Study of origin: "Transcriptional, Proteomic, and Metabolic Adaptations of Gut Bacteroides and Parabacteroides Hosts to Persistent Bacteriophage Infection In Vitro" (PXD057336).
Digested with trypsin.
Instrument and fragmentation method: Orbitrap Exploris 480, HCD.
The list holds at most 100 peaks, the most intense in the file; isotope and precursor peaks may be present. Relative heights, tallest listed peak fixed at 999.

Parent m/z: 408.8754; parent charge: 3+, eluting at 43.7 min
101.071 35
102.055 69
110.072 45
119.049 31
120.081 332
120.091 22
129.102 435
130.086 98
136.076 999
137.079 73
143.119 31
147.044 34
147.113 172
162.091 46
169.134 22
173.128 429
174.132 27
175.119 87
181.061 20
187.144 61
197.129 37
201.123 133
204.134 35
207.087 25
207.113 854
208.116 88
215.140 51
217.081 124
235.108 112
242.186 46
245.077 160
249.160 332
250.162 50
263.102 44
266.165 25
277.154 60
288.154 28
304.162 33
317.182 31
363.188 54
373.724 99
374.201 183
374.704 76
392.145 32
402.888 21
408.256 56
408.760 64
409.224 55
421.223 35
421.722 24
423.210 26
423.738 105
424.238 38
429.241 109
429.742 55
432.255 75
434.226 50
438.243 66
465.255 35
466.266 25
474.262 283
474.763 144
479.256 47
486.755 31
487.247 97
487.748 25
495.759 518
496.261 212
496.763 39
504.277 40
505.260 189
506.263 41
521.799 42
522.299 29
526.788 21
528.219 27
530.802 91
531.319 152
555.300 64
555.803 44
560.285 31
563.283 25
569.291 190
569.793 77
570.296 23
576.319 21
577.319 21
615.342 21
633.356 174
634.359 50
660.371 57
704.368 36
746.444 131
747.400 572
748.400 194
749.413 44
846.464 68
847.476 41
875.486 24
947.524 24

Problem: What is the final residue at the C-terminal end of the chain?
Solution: K, that is, lysine.

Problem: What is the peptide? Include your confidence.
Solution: SFDELKAASEK
Conf.: secure

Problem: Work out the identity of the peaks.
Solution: 147.113 -> y1; 363.188 -> y3; 434.226 -> y4; 505.260 -> y5; 633.356 -> y6; 317.182 -> y6(2+); 746.444 -> y7; 373.724 -> y7(2+); 875.486 -> y8; 438.243 -> y8(2+); 495.759 -> y9(2+); 569.291 -> y10(2+); 235.108 -> b2; 129.102 -> y1-H2O; 130.086 -> y1-NH3; 487.247 -> y5-H2O; 615.342 -> y6-H2O; 429.241 -> y8-H2O(2+); 486.755 -> y9-H2O(2+); 560.285 -> y10-H2O(2+); 423.210 -> b8-NH3(2+); 207.113 -> a2; 392.145 -> internal FDE; 102.055 -> immonium E; 120.081 -> immonium F; 208.116 -> a2 isotope; 429.742 -> y8-H2O(2+) isotope; 496.261 -> y9(2+) isotope; 496.763 -> y9(2+) 2nd isotope; 506.263 -> y5 isotope; 569.793 -> y10(2+) isotope; 570.296 -> y10(2+) 2nd isotope; 634.359 -> y6 isotope
Another precursor seems to contribute: YLTVSEVKER [z=3] - 175.119 -> y1; 277.154 -> b2; 304.162 -> y2; 432.255 -> y3; 660.371 -> y5; 747.400 -> y6; 846.464 -> y7